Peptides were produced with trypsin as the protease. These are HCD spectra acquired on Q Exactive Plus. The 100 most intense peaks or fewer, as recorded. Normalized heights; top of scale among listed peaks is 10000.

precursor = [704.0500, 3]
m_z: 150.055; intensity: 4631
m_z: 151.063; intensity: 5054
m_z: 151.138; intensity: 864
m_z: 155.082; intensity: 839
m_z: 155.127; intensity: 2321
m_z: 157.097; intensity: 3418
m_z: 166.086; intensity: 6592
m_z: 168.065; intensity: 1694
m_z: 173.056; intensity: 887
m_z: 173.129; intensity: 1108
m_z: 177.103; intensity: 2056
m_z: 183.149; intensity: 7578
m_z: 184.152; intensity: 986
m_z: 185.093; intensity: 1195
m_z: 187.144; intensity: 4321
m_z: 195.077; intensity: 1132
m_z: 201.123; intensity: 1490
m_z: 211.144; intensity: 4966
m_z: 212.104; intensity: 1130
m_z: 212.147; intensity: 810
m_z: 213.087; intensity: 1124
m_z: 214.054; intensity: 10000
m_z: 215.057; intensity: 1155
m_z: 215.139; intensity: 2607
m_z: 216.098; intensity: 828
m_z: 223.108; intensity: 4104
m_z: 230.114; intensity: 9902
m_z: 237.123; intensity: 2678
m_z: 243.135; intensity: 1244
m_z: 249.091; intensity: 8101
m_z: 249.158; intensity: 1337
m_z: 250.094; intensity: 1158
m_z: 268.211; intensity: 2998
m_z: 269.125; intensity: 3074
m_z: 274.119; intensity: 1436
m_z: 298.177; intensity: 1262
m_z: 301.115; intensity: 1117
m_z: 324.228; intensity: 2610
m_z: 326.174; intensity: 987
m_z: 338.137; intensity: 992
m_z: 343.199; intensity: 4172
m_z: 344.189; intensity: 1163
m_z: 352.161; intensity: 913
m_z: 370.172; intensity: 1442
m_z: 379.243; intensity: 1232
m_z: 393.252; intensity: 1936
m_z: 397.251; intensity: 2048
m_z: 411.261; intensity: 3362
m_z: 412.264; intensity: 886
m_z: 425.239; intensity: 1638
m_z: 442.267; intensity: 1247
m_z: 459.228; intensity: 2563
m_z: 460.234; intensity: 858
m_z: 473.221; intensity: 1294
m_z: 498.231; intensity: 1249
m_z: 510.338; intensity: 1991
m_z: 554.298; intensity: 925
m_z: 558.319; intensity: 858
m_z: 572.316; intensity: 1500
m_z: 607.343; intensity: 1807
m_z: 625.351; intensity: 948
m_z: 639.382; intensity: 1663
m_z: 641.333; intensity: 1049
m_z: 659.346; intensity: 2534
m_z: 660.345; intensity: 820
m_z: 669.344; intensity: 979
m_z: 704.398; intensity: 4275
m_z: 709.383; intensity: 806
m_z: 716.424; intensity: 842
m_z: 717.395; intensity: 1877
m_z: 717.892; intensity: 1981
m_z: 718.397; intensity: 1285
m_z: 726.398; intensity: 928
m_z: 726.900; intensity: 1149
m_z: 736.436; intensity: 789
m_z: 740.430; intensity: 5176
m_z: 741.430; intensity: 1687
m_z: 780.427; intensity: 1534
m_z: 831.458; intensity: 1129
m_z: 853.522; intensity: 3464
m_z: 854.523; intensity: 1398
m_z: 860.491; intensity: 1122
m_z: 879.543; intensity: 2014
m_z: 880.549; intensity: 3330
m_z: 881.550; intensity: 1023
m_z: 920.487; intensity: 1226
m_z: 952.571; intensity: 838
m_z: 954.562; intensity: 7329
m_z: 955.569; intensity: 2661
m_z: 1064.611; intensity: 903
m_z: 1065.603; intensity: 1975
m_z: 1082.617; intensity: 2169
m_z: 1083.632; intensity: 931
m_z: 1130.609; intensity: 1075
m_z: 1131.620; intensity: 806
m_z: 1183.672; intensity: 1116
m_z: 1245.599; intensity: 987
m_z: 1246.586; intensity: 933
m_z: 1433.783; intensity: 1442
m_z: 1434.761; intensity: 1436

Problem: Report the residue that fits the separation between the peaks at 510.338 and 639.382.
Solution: Peak-to-peak difference 129.044; matches glutamate (E), residue mass 129.043.

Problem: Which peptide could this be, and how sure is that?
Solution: TM(+15.99)PILSPGNTQTLTELELK(+8.01) (prob. 99%)

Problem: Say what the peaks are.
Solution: 155.127: y1, 185.093: b2-CH4SO, 249.091: b2, 250.094: b2 13C, 268.211: y2, 269.125: internal PGN, 298.177: internal LSP, 324.228: internal PIL, 343.199: internal QTL, 370.172: internal PGNT, 379.243: y3-H2O, 397.251: y3, 411.261: internal PILS, 412.264: internal PILS 13C, 459.228: b4, 460.234: b4 13C, 498.231: internal PGNTQ, 510.338: y4, 554.298: b5-H2O, 572.316: b5, 639.382: y5, 641.333: b6-H2O, 659.346: b6, 660.345: b6 13C, 717.395: y13-H2O^2, 717.892: y13-NH3^2, 718.397: y13-NH3^2 13C, 726.398: y13^2, 726.900: y13^2 13C, 740.430: y6, 741.430: y6 13C, 853.522: y7, 854.523: y7 13C, 954.562: y8, 955.569: y8 13C, 1064.611: y9-H2O, 1065.603: y9-NH3, 1082.617: y9, 1183.672: y10, 1433.783: y13-H2O, 1434.761: y13-NH3

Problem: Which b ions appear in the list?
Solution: b2, b4, b5 and b6.

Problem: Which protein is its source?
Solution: Nuclear pore complex protein Nup85 (NUP85, Q9BW27), residues 239 to 257.